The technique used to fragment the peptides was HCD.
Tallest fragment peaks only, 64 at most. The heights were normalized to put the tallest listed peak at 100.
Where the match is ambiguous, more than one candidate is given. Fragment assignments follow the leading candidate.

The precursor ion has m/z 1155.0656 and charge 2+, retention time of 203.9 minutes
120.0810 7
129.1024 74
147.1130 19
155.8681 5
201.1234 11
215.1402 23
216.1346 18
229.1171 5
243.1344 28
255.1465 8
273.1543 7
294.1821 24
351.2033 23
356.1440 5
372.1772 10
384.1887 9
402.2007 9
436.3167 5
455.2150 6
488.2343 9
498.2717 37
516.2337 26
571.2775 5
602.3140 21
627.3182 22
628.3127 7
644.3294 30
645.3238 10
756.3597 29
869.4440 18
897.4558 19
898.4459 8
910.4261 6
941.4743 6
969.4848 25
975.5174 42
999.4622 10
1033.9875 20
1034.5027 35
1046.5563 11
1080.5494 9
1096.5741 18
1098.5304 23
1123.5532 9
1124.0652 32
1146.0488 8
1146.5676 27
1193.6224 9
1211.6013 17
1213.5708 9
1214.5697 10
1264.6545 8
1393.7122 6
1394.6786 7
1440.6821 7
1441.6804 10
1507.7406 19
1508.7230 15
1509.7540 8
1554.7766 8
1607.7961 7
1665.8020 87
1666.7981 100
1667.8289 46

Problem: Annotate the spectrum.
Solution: y1 +K = 147.1130 | y2 +F = 294.1821 | y3 +G = 351.2033 | y4 +F = 498.2717 | y5 +E = 627.3182 | y6 +E = 756.3597 | y7 +L = 869.4440 | y9 +QV = 1096.5741 | y10 +D = 1211.6013 | y14 = 1665.8020 | y15 2+ +K = 897.4558 | y17 2+ +GS = 969.4848 | y18 2+ +E = 1033.9875 | b2 +LE = 243.1344 | b3 +E = 372.1772 | b5 +GS = 516.2337 | b6 +K = 644.3294 | b9 +PEE = 999.4622 | b10 +V = 1098.5304 | b11 +D = 1213.5708 | b13 +QV = 1440.6821 | y1-H2O = 129.1024 | a2 = 215.1402 | a5 = 488.2343 | p-H2O 2+ = 1146.0488 | p-NH3 2+ = 1146.5676 | internal EV-CO = 201.1234 | internal SK = 216.1346 | internal EV = 229.1171 | internal GSK-H2O = 255.1465 | internal GSK = 273.1543 | internal PEE = 356.1440 | internal EGSK = 402.2007 | internal PEEV = 455.2150 | F immonium = 120.0810 | b11 isotope = 1214.5697 | b13 isotope = 1441.6804 | y14 isotope = 1666.7981

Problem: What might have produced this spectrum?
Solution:
- LEEGSKPEEVDQVLEEFGFK (secure)